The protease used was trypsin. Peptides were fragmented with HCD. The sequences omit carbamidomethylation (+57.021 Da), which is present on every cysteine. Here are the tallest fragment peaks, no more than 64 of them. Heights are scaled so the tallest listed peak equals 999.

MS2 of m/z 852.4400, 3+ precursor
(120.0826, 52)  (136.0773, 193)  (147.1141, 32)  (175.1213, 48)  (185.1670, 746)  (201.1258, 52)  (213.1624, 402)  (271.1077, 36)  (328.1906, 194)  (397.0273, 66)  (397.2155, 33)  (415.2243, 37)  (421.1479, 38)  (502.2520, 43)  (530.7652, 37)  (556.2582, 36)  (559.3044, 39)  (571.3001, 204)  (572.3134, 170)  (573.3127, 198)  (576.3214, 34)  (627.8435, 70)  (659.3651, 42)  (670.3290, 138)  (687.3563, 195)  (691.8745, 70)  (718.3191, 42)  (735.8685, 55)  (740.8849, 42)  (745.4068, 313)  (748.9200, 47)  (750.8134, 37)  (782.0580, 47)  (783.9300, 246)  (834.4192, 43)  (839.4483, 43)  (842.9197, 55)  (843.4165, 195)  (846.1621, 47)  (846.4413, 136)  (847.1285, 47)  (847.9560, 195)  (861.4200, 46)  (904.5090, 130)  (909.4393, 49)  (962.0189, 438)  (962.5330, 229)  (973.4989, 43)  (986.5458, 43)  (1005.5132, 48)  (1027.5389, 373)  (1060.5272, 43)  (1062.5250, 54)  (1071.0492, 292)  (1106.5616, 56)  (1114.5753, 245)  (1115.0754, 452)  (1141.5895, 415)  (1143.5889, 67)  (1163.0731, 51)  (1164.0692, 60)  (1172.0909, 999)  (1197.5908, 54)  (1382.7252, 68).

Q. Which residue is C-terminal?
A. R, arginine.

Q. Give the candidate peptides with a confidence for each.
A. LVDSSMDIQAIQLPALQYQHER
Estimated probability: 99%

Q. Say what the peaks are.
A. 136.0773: immonium Y, 175.1213: y1, 185.1670: a2, 213.1624: b2, 328.1906: b3, 397.2155: b4-H2O, 415.2243: b4, 502.2520: b5, 571.3001: y9^2, 573.3127: PALQY internal, 627.8435: y10^2, 691.8745: y11^2, 783.9300: y13^2, 839.4483: y14-NH3^2, 846.4413: parent-H2O^3, 847.9560: y14^2, 861.4200: b8, 904.5090: y15^2, 962.0189: y16^2, 973.4989: y7, 1027.5389: y17^2, 1071.0492: y18^2, 1114.5753: y19^2, 1115.0754: y19^2 M+1, 1141.5895: y9, 1163.0731: y20-H2O^2, 1172.0909: y20^2, 1382.7252: y11